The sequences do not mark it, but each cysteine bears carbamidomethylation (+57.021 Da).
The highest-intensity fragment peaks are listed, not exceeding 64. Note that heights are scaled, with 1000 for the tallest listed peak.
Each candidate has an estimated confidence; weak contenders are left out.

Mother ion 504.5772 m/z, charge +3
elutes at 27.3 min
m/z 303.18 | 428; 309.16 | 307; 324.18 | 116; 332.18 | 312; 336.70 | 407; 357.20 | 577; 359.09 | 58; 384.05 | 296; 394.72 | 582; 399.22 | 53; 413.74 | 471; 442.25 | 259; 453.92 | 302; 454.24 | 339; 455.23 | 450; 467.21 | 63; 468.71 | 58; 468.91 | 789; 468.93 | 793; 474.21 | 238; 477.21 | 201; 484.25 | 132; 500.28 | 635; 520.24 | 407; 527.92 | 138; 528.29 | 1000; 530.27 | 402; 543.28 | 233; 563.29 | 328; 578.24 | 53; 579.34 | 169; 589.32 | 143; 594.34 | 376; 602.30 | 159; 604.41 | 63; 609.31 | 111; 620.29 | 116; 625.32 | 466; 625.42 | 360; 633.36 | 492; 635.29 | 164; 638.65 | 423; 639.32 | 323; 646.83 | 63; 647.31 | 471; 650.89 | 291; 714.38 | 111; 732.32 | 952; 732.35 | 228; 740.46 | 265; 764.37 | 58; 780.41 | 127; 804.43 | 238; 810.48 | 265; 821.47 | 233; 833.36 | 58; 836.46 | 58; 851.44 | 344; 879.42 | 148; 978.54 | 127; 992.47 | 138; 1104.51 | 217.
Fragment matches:
mz,ion
732.32,y6
639.32,y10++
520.24,b4
780.41,b6
992.47,b8
Proposed peptide: AYREIFPDSEER [90%]
Measured neutral mass: 1510.710 Da

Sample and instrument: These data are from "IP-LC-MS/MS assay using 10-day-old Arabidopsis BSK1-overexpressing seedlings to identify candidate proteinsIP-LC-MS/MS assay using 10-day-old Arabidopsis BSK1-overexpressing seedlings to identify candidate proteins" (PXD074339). Species of origin: Arabidopsis thaliana. Seedling proteins extracted in sucrose/Tris buffer, anti-GFP magnetic bead immunoprecipitation, DTT reduction, iodoacetamide alkylation, trypsin digestion; Easy-nLC 1200 coupled to timsTOF Pro LC-MS/MS. Conditions of this sample: material: seedlings; time: 10 days; extract: anti-GFP immunoprecipitation. Digest: trypsin. Instrument: timsTOF Pro, CID.